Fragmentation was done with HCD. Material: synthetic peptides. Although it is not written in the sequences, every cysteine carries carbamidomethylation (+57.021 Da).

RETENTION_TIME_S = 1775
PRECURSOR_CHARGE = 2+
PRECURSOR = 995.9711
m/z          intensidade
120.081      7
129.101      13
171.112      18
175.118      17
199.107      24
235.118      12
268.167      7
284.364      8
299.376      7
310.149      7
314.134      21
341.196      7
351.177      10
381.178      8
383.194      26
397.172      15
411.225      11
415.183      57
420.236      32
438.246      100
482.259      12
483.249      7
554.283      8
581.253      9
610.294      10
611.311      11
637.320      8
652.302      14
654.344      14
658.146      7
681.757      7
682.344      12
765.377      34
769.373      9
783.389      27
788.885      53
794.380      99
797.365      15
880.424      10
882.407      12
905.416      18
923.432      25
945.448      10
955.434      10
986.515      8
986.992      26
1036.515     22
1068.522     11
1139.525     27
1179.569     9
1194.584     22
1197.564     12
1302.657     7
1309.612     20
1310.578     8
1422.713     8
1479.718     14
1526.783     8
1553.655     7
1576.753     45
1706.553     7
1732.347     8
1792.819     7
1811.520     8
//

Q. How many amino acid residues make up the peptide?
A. The peptide has 20 residues.

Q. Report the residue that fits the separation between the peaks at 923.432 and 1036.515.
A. The match is leucine or isoleucine (L/I): gap 113.083, residue mass 113.084.

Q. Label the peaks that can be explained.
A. 341.196: y3, 438.246: y4, 610.294: y6, 794.380: y8, 923.432: y9, 1036.515: y10, 554.283: y11++, 1194.584: y12, 1309.612: y13, 1422.713: y14, 1479.718: y15, 1576.753: y16, 788.885: y16++, 1792.819: y18, 945.448: y19++, 199.107: b2, 415.183: b4, 682.344: b7, 797.365: b8, 955.434: b10, 1068.522: b11, 1197.564: b12, 129.101: y1-H2O, 420.236: y4-H2O, 905.416: y9-H2O, 397.172: b4-H2O, 1179.569: b12-H2O, 171.112: a2, 654.344: a7, 769.373: a8, 235.118: int. PH, 268.167: int. PGL, 314.134: int. PTD, 383.194: int. DPGL, 411.225: int. ALEP

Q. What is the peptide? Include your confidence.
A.
  TPTDPGLDSALEPSGDPHGK 0.99